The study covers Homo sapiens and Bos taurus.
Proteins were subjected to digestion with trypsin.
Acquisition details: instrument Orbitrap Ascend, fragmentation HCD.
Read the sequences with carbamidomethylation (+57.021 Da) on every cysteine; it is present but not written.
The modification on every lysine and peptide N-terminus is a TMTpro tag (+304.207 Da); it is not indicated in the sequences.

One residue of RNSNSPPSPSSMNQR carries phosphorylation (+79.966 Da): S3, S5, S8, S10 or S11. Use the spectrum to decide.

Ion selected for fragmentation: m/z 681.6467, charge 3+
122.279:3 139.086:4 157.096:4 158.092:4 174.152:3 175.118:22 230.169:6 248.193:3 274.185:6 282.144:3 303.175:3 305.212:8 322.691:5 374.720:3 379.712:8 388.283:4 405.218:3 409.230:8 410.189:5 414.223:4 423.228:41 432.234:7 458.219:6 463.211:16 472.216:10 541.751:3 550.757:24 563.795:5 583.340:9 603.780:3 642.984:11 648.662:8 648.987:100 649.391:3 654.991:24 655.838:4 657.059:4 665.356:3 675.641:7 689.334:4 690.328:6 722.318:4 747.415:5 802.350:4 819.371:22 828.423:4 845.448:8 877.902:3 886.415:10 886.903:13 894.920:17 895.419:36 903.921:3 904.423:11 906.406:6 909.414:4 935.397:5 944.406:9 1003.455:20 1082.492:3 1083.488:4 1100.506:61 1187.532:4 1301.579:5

The observation of y11 at 1187.532 and y12 at 1301.579 is consistent with S3 and inconsistent with S5. For y10^2 at 550.757, y9 at 1003.455 and y10 at 1100.506, S3 gives a match and placement on S8 gives none. There is a fit between y10^2 at 550.757, y7 at 819.371 and y10 at 1100.506 and S3, and none between y10^2 at 550.757, y7 at 819.371 and y10 at 1100.506 and S10. The site of modification is S3; the peptide is RNS[Phospho]NSPPSPSSMNQR.

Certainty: 0.98
Matched peaks: y1 at 175.12, y2 at 303.18, y6 at 722.32, y7 at 819.37, y7^2 at 410.19, y8 at 906.41, y9 at 1003.46, y10 at 1100.51, y10^2 at 550.76, y11 at 1187.53, y12 at 1301.58, b5^2 at 472.22, y1-NH3 at 158.09, y7-NH3 at 802.35, y10-H2O at 1082.49, y10-NH3 at 1083.49, y10-H2O^2 at 541.75, b3-H3PO4^2 at 322.69, b4-H3PO4^2 at 379.71, b5-H3PO4 at 845.45, b5-H3PO4^2 at 423.23, b5-H2O^2 at 463.21, b8-H3PO4^2 at 563.80, b8-H2O^2 at 603.78, b10-H3PO4^2 at 655.84, precursor-H3PO4^3 at 648.99, precursor-H2O^3 at 675.64, internal SPP at 282.14, tag ion at 305.21